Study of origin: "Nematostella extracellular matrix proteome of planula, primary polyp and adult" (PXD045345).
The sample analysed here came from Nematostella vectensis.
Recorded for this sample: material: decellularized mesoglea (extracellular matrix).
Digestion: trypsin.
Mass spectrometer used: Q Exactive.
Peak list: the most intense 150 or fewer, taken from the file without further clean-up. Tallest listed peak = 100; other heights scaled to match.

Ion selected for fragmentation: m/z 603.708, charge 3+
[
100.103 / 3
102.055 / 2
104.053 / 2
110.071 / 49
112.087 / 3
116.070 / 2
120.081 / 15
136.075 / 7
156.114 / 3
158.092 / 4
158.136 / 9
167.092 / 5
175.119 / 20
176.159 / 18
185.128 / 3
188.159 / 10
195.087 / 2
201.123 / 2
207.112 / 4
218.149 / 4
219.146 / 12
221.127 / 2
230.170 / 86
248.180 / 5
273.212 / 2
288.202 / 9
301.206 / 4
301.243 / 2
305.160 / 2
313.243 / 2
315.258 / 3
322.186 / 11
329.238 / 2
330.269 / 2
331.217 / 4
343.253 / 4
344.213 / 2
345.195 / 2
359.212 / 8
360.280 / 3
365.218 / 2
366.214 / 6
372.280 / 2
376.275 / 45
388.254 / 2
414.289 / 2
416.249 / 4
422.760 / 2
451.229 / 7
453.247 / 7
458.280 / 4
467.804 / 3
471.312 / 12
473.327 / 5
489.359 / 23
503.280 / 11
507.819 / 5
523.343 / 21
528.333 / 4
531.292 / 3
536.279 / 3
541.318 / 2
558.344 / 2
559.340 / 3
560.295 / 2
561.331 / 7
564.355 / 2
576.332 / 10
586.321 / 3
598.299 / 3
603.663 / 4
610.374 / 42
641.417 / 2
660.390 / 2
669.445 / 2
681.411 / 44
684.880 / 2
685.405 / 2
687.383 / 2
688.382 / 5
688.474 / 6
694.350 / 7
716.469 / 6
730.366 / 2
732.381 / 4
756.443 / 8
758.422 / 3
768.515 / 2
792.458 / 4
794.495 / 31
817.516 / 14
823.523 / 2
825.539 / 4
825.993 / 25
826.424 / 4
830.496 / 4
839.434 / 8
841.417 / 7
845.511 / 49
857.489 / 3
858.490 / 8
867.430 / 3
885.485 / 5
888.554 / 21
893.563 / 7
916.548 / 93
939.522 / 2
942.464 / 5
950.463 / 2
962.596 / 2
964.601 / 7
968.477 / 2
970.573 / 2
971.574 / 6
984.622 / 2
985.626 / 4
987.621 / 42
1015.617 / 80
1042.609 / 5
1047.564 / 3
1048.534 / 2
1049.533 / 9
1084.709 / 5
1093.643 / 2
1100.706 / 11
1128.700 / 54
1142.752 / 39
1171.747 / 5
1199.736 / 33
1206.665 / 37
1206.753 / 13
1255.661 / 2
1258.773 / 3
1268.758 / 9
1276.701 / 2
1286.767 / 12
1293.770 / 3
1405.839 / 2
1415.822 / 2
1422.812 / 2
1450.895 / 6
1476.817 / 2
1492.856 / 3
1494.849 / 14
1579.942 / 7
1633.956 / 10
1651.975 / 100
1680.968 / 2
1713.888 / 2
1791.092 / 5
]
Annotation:
102.055 → imm E
120.081 → imm F
185.128 → int(LA)
230.170 → cleaved tag
331.217 → a1
359.212 → b1
365.218 → y8(3+)
376.275 → y1
523.343 → y2
558.344 → int(K(+229.16)EA)
610.374 → y3
681.411 → y4
688.474 → a2
716.469 → b2
794.495 → y5
817.516 → a3
845.511 → b3
888.554 → a4
893.563 → y6
916.548 → b4
964.601 → y7
987.621 → a5
1015.617 → b5
1093.643 → y8
1100.706 → a6
1128.700 → b6
1171.747 → a7
1199.736 → b7
1258.773 → a8
1268.758 → b8-H2O
1286.767 → b8
1415.822 → b9-H2O
1450.895 → y9
Peptide call: (+229.16)-EK(+229.16)EAVLASFK(+229.16) (99%)
Molecular formula: C75[13C]12H144N15[15N]3O22; Theoretical neutral mass: 1808.1016 Da; Protein's organism: Nematostella vectensis; Residues whose order the peaks leave open: none